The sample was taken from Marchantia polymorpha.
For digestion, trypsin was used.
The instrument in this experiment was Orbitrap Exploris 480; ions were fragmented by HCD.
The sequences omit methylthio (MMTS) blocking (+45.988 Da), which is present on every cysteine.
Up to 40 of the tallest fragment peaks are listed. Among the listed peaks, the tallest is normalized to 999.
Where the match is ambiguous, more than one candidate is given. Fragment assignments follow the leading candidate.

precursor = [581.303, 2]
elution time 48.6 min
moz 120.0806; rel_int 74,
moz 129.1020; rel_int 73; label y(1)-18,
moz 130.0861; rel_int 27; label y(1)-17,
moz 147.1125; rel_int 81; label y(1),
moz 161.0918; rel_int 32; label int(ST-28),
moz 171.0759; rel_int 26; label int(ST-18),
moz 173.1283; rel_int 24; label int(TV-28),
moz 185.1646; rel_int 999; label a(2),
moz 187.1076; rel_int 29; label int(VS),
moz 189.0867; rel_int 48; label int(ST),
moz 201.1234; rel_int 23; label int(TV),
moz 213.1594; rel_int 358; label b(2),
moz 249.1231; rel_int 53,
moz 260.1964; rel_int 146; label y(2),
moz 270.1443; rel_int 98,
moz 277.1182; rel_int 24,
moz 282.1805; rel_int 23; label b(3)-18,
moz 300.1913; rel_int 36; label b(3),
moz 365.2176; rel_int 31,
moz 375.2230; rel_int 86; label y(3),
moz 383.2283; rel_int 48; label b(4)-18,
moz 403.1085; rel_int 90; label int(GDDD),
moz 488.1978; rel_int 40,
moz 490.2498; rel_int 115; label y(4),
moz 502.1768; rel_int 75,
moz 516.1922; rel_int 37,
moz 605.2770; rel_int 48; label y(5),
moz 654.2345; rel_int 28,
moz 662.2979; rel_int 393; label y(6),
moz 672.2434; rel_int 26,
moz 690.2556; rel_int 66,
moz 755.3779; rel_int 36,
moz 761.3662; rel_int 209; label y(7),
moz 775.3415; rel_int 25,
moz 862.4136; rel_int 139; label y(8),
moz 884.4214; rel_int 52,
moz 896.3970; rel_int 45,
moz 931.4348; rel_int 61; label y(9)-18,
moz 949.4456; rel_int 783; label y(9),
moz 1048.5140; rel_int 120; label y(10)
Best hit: IVSTVGDDDLK
P(correct): 0.99
Close rivals: none
Modifications: none; Elemental formula: C49H84N12O20; Calculated mass: 1160.5925 Da; Intensity explained: 85%; Backbone bonds with an ion: 10 of 10; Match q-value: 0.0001; Order not shown by the fragments: none